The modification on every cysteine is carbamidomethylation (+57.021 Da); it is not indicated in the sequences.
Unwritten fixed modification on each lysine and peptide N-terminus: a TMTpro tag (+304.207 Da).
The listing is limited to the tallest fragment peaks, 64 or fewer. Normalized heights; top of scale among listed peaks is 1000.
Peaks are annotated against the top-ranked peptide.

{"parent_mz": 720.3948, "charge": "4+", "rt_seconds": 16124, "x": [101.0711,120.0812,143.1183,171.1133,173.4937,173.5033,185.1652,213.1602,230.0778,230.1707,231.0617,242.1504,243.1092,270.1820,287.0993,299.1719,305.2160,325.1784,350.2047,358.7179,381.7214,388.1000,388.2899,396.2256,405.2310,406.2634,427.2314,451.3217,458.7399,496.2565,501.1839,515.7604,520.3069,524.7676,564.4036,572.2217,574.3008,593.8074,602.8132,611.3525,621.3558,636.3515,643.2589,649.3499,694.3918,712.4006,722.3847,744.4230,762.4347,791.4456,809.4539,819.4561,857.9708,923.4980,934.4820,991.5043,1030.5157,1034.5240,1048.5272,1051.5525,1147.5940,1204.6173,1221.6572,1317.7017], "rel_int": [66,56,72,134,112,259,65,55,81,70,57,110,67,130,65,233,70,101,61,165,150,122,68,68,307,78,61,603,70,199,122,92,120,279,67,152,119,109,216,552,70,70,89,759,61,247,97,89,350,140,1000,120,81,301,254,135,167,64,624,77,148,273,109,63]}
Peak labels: 451.32 [y1 +K] | 611.35 [y2 +C] | 712.40 [y3 +T] | 809.45 [y4 +P] | 405.23 [y4^2] | 923.50 [y5 +N] | 1051.55 [y6 +Q] | 1221.66 [y8 +GL] | 406.26 [b1 +T] | 520.31 [b2 +N] | 649.35 [b3 +E] | 762.43 [b4 +L] | 819.46 [b5 +G] | 934.48 [b6 +D] | 991.50 [b7 +G] | 1048.53 [b8 +G] | 1147.59 [b9 +V] | 1204.62 [b10 +G] | 1317.70 [b11 +L] | 694.39 [y3-H2O] | 791.45 [y4-H2O] | 396.23 [y4-H2O^2] | 1034.52 [y6-NH3] | 744.42 [b4-H2O] | 1030.52 [b8-H2O] | 621.36 [a3] | 143.12 [LG-CO internal] | 171.11 [LG internal] | 185.17 [LV-CO internal] | 213.16 [LV internal] | 230.08 [GDG internal] | 242.15 [LQ internal] | 243.11 [QN internal] | 270.18 [VGL internal] | 287.10 [GDGG internal] | 299.17 [LQG internal] | 427.23 [QGLQ internal] | 101.07 [immonium Q] | 305.22 [cleaved tag]
Possible sequences:
  TNELGDGGVGLVLQGLQNPTCK	0.99
Chemical formula: C111[13C]14H210N30[15N]4O40S | Theoretical neutral mass: 2877.5515 Da | Share of listed intensity explained: 73% | Organism: Mus musculus

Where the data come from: Organism: Mus musculus. The proteins were cleaved with trypsin. Data were collected with HCD fragmentation on Orbitrap Fusion.